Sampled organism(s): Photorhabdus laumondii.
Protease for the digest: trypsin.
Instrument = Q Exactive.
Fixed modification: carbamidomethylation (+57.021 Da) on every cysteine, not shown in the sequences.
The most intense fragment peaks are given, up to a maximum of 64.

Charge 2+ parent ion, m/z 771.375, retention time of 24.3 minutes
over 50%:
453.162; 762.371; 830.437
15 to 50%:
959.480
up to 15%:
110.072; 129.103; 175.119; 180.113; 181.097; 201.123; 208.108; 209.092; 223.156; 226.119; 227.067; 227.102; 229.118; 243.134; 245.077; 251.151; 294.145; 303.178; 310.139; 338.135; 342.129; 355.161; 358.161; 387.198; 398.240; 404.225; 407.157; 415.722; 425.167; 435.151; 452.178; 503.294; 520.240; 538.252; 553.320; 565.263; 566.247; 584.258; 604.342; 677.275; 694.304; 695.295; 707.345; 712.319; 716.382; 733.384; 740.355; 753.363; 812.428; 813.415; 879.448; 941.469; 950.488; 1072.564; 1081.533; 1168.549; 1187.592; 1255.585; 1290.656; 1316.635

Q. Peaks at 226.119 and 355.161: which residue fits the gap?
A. Gap: 129.042 | Match: glutamate (E) | Residue mass: 129.043

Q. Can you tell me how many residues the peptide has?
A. The peptide has 13 residues.

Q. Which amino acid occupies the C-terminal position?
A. R (arginine).

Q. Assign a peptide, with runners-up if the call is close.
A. QPEDLEPETVTQR (very strong, 99%)

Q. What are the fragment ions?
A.
m/z 175.119: y1
m/z 303.178: y2
m/z 404.225: y3
m/z 503.294: y4
m/z 604.342: y5
m/z 733.384: y6
m/z 830.437: y7
m/z 415.722: y7^2
m/z 959.480: y8
m/z 1072.564: y9
m/z 1187.592: y10
m/z 1316.635: y11
m/z 707.345: y12^2
m/z 226.119: b2
m/z 355.161: b3
m/z 712.319: b6
m/z 387.198: y3-NH3
m/z 812.428: y7-H2O
m/z 813.415: y7-NH3
m/z 941.469: y8-H2O
m/z 208.108: b2-H2O
m/z 209.092: b2-NH3
m/z 338.135: b3-NH3
m/z 452.178: b4-H2O
m/z 453.162: b4-NH3
m/z 565.263: b5-H2O
m/z 566.247: b5-NH3
m/z 694.304: b6-H2O
m/z 695.295: b6-NH3
m/z 762.371: precursor-H2O^2
m/z 201.123: int TV
m/z 227.067: int ED-H2O
m/z 227.102: int PE
m/z 229.118: int DL
m/z 243.134: int LE
m/z 245.077: int ED
m/z 342.129: int PED
m/z 358.161: int EDL
m/z 584.258: int PEDLE

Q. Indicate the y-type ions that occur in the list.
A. y1, y2, y3, y4, y5, y6, y7, y8, y9, y10, y11 and y12.